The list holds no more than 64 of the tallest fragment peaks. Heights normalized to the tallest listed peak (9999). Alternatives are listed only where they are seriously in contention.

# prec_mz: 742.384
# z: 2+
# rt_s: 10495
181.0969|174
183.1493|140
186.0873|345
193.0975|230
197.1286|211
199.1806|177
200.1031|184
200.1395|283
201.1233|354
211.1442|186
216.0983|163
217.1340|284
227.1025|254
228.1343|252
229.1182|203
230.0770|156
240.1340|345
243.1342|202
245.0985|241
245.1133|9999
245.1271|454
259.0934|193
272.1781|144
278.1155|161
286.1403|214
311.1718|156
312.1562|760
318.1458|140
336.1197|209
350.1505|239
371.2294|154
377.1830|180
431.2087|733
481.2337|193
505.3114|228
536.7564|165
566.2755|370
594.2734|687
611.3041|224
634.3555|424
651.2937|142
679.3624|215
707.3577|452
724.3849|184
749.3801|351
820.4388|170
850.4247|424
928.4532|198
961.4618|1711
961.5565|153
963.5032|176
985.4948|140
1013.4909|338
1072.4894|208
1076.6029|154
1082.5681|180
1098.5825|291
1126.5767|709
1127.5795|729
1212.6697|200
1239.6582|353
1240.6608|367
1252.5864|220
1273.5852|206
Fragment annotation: 183.15: internal IP-CO; 200.14: b2; 211.14: internal IP; 217.13: internal PF-CO; 227.10: y2-H2O; 240.13: b3-NH3; 245.11: y2; 245.13: internal PF; 318.15: internal GYP; 350.15: internal WY; 431.21: internal PFW; 594.27: internal YPFW; 707.36: internal PFWYL; 820.44: internal PFWYLI; 850.42: b7; 985.49: a8; 1013.49: b8; 1098.58: a9; 1126.58: b9; 1127.58: b9 M+1; 1239.66: b10; 1240.66: b10 M+1
Putative peptide: AKGYPFWYLIPE
Posterior probability: 99%
Elemental formula: C76H102N14O17
Explained intensity: 62%
Cleavages seen: 5 of 11
Precursor neutral mass: 1482.753 Da
Residues whose order the peaks leave open: A1-K2, G3-W7, P11-E12

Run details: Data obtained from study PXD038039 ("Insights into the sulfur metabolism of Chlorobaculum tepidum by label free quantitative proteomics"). Source organism: Chlorobaculum tepidum TLS. Label-free proteomics of the green sulfur bacterium Chlorobaculum tepidum at different metabolic states: sulfur production (10 h), start (20 h) and end (40 h) of sulfur consumption after incubation. Whole cell lysates and purified extracellular sulfur globules were analysed. Sample conditions: material: whole cell lysate; time: 40 hours post incubation. The protease used was trypsin. Fragmentation mode: HCD.